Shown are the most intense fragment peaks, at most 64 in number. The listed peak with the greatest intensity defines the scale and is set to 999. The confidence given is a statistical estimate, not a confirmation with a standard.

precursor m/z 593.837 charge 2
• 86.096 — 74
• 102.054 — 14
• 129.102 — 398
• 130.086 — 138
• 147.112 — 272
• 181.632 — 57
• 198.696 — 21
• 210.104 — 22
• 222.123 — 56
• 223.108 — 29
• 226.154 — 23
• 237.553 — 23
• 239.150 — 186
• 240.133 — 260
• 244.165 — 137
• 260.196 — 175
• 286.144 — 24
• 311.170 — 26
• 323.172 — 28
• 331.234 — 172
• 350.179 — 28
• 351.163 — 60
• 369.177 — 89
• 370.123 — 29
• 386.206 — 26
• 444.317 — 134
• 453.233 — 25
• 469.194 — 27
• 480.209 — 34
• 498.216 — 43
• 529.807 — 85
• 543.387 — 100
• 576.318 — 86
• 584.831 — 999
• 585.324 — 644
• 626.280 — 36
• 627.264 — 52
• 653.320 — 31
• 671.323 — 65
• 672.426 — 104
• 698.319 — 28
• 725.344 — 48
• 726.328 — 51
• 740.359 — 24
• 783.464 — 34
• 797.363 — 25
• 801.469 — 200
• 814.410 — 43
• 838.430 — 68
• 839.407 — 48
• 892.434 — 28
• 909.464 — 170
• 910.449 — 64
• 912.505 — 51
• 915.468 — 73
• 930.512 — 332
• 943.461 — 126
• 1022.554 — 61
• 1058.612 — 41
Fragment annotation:
ion	m/z
precursor-H2O++	584.831
precursor-NH3++	585.324
y1-H2O	129.102
y8	930.512
y1	147.112
b2-NH3	240.133
y7	801.469
b2-H2O	239.150
y2	260.196
y3	331.234
b8-H2O	909.464
y1-NH3	130.086
y4	444.317
y6	672.426
y5	543.387
b3-NH3	369.177
y9++	529.807
immonium L/I	86.096
b7-H2O	838.430
b8-NH3	910.449
b9-H2O	1022.554
b5-NH3	627.264
b6-NH3	726.328
y8-H2O	912.505
b7-NH3	839.407
b6-H2O	725.344
b4-NH3	498.216
y9	1058.612
b5-H2O	626.280
y7-H2O	783.464
b3	386.206
immonium E	102.054
Leading candidate: QKEEEVLALK (confidence 99%)
Elemental formula: C52H91N13O18
Theoretical neutral mass: 1185.6605 Da
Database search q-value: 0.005
Neutral mass: 1185.659 Da

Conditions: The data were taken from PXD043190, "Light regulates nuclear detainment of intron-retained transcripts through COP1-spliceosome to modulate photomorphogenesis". Sample species: Arabidopsis thaliana. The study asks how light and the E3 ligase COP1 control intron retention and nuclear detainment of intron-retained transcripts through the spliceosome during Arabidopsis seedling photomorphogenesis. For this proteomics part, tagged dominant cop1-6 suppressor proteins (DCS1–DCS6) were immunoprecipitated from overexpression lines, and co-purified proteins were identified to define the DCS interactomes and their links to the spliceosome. Sample details: genotype: DCS1 overexpression (YFP tag); treatment: immunoprecipitation bait DCS1 (YFP tag). Proteins were subjected to digestion with trypsin. The mass spectrometer used was Orbitrap Fusion, with HCD as the fragmentation method.